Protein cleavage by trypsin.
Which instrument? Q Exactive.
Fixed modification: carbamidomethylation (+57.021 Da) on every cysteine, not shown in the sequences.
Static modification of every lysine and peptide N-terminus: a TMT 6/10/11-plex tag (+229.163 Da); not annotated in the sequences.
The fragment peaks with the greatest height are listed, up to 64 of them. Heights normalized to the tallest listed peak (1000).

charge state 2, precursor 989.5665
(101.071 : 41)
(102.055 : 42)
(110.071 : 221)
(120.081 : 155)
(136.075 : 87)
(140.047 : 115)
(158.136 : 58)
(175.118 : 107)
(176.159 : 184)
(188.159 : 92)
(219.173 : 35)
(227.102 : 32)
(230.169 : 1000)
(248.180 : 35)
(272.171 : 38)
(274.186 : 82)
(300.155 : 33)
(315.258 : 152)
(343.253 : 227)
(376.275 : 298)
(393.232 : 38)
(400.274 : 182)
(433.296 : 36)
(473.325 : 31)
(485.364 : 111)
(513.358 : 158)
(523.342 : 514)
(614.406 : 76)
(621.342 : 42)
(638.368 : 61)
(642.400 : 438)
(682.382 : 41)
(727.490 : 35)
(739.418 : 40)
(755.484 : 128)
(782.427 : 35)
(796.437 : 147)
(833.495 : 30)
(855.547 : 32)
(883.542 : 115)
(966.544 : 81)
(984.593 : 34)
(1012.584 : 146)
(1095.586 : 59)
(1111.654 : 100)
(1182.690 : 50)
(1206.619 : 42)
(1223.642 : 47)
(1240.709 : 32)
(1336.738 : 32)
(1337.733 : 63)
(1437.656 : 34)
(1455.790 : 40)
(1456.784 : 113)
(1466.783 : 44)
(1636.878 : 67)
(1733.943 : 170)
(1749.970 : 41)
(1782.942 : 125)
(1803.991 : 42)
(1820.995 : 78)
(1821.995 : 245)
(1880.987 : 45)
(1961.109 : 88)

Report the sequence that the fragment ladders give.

The precursor appears at m/z 989.5665 with charge 2+; its neutral mass is 1977.118 Da.

The y ladder begins at 19.018 (water plus a proton) and is read from the C-terminus:
y1 376.275: +357.257 = K(+229.16)
y2 523.342: +147.067 = F
y3 638.368: +115.026 = D
y4 739.418: +101.050 = T
y5 796.437: +57.019 = G
y7 966.544: +170.107 = a gap consistent with A + V, or G + L/I
y8 1095.586: +129.042 = E
y9 1223.642: +128.056 = Q
y10 1336.738: +113.096 = L/I
Delta mass, final y ion to intact peptide (MH+): 641.39 = an open gap

b ladder as read from the N-terminus, with a proton (1.007) as the base:
b1 343.253: +342.246 = L/I with the terminal +229.16
b2 400.274: +57.021 = G
b3 513.358: +113.084 = L/I
b4 642.400: +129.042 = E
b5 755.484: +113.084 = L/I
b6 883.542: +128.058 = Q
b7 1012.584: +129.042 = E
b8 1111.654: +99.070 = V
b9 1182.690: +71.036 = A
b 1455.790: +273.100 = a gap consistent with C(+57.02) + L/I, or S + W
Final b -> MH+ less water: 504.33 = a gap consistent with F + K(+229.16)

Matched peptide: LGLEIQEVAGTDFK. Calculated mass: 1977.119 Da. The ladders do not distinguish L from I.

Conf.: 99%
Fragment assignments: 101.071 Imm-Q, 102.055 Imm-E, 120.081 Imm-F, 230.169 whole tag, 300.155 internal-GLE, 315.258 a1+, 343.253 b1+, 376.275 y1+, 400.274 b2+, 485.364 a3+, 513.358 b3+, 523.342 y2+, 614.406 a4+, 621.342 y3-NH3+, 638.368 y3+, 642.400 b4+, 727.490 a5+, 739.418 y4+, 755.484 b5+, 796.437 y5+, 855.547 a6+, 883.542 b6+, 966.544 y7+, 984.593 a7+, 1012.584 b7+, 1095.586 y8+, 1111.654 b8+, 1182.690 b9+, 1206.619 y9-NH3+, 1223.642 y9+, 1336.738 y10+, 1455.790 b12+